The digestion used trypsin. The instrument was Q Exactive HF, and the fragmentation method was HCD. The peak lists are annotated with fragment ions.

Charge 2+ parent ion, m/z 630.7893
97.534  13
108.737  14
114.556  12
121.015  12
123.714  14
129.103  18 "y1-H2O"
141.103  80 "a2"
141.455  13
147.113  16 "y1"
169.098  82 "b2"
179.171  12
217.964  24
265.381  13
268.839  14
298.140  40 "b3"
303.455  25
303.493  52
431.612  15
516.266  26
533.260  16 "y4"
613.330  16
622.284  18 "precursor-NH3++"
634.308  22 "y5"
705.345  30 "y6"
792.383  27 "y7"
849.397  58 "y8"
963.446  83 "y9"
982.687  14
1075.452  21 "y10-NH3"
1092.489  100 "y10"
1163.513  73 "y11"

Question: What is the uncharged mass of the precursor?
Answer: 1259.564 Da. Working: subtract the proton mass 1.00728 from the m/z, then multiply by 2.

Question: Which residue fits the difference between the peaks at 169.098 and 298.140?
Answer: The residue mass of glutamate (E) is 129.043, which matches the gap of 129.042.

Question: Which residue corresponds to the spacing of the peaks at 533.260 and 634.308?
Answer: The distance between the peaks is 101.048, which fits the residue mass of threonine (T), 101.048.

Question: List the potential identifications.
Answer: PAENGSATEQEK - confident, 99%

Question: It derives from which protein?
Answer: A-kinase anchor protein 200 (Akap200, Q9VLL3), residues 208 to 219.